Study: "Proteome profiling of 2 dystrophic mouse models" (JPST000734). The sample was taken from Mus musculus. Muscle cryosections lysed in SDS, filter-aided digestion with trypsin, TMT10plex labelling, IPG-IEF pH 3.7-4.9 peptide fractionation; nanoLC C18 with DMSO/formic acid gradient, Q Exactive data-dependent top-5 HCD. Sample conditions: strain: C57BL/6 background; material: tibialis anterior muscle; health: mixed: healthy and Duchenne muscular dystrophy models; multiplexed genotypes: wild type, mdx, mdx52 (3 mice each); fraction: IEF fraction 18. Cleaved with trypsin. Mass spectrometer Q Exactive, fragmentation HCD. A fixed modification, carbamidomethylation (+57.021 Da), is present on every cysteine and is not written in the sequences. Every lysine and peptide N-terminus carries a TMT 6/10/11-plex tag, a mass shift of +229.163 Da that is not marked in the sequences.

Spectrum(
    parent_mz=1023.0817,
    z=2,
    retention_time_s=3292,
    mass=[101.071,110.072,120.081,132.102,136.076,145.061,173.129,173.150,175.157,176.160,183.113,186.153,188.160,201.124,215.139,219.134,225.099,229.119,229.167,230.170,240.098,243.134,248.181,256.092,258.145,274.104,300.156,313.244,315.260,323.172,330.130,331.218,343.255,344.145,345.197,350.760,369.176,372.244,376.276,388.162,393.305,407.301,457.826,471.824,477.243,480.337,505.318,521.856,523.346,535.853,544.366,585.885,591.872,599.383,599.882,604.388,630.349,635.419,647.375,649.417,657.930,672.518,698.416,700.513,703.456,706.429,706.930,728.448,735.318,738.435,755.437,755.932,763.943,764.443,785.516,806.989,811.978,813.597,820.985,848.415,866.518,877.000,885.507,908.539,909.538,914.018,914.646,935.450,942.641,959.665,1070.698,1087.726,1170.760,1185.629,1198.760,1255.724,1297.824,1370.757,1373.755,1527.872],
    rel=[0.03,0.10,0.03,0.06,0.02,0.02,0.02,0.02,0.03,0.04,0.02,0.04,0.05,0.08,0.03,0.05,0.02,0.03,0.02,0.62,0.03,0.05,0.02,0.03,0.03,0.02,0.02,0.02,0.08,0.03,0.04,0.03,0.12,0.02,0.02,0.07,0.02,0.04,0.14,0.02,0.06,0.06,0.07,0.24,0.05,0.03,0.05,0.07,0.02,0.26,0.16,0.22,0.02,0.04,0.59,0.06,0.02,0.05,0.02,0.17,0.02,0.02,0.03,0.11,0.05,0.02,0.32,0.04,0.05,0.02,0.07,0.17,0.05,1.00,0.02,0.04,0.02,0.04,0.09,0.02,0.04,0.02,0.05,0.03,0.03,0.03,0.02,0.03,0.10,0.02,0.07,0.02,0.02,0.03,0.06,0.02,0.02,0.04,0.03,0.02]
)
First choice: IKLEQQVDDLEGSL
Estimated probability: 99%
Elemental formula: C84[13C]8H155N19[15N]2O30; Theoretical neutral mass: 2044.1458 Da; Precursor error: +1.5 ppm; Intensity explained: 50%; Cleavages seen: 13 of 13; Peptide ends: one end was not made by the enzyme
Fragment matches: imm(Q) 101.071, y1 132.102, y2-H2O 201.124, y2 219.134, tag ion 230.170, internal-EGS-H2O 256.092, y3-H2O 258.145, internal-EGS 274.104, internal-LEG 300.156, a1 315.260, internal-VDD 330.130, b1 343.255, internal-DDL 344.145, b7++ 649.417, a2 672.518, b8-NH3++ 698.416, b2 700.513, b8++ 706.930, internal-KLEQ 728.448, b9-H2O++ 755.437, b9-NH3++ 755.932, b9++ 764.443, b10-H2O++ 811.978, b3 813.597, b10++ 820.985, b11-NH3++ 877.000, b11++ 885.507, b12++ 914.018, a4 914.646, b4 942.641, b5 1070.698, a6 1170.760, b6 1198.760, b7 1297.824, b9 1527.872